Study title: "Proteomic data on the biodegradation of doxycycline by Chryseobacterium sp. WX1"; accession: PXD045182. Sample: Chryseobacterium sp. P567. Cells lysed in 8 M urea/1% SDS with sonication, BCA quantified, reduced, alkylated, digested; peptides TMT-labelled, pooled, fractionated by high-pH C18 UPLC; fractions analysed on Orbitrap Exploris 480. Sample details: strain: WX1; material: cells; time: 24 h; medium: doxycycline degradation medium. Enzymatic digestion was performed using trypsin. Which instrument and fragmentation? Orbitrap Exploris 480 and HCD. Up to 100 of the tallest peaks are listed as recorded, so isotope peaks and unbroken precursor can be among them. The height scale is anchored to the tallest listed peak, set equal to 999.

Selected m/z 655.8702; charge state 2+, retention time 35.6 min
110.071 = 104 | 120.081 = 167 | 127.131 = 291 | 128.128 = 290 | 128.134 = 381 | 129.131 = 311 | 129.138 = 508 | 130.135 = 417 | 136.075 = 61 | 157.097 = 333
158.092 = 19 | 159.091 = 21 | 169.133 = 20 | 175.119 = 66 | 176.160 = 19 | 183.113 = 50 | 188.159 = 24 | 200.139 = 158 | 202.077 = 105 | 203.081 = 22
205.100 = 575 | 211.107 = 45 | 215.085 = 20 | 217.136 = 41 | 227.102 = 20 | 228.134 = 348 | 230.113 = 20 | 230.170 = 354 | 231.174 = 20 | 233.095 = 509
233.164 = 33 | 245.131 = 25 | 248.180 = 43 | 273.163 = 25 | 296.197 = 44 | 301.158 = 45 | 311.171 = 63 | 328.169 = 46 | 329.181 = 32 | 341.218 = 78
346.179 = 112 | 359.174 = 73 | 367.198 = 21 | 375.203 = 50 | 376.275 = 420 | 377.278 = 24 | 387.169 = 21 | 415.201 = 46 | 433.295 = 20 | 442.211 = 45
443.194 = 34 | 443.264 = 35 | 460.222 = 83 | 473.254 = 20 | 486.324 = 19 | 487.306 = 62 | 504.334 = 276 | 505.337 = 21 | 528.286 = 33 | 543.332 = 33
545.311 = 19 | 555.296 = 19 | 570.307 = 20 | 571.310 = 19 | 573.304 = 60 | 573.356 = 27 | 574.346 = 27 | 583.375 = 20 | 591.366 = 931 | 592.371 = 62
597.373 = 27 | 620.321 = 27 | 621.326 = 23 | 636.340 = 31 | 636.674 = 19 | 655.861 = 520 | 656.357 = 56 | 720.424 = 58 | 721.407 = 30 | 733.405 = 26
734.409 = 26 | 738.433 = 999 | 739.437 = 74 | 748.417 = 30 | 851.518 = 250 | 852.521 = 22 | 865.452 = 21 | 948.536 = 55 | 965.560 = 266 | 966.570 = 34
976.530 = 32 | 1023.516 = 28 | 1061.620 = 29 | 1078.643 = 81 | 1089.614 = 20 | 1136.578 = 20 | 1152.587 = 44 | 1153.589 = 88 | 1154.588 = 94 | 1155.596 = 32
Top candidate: TMLNLFSQK(+229.16)
Reliability: 0.99
Modifications: a TMT 6/10/11-plex tag on K9
Molecular formula: C56[13C]4H100N13[15N]O16S
Calculated monoisotopic mass: 1309.7267 Da
Intensity explained: 77%
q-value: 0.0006
Assigned peaks: y1 at 376.28, y2 at 504.33, y3 at 591.37, y4 at 738.43, y5 at 851.52, y6 at 965.56, y7 at 1078.64, b2 at 233.10, b3 at 346.18, b4 at 460.22, b5 at 573.30, y2-H2O at 486.32, y2-NH3 at 487.31, y3-H2O at 573.36, y4-H2O at 720.42, y4-NH3 at 721.41, y6-NH3 at 948.54, y7-NH3 at 1061.62, b2-H2O at 215.09, b3-H2O at 328.17, b4-H2O at 442.21, b4-NH3 at 443.19, b5-H2O at 555.30, a2 at 205.10, a5 at 545.31, int(LN-CO) at 200.14, int(ML-CO) at 217.14, int(LN) at 228.13, int(ML) at 245.13, int(LNL) at 341.22, int(MLN) at 359.17, int(NLF) at 375.20, Imm-F at 120.08, cleaved tag at 230.17, reporter ion at 127.13, reporter ion at 128.13, reporter ion at 128.13, reporter ion at 129.13, reporter ion at 129.14, reporter ion at 130.14, cleaved tag isotope at 231.17, y1 isotope at 377.28, y2 isotope at 505.34, y3 isotope at 592.37, y4 isotope at 739.44, y5 isotope at 852.52, y6 isotope at 966.57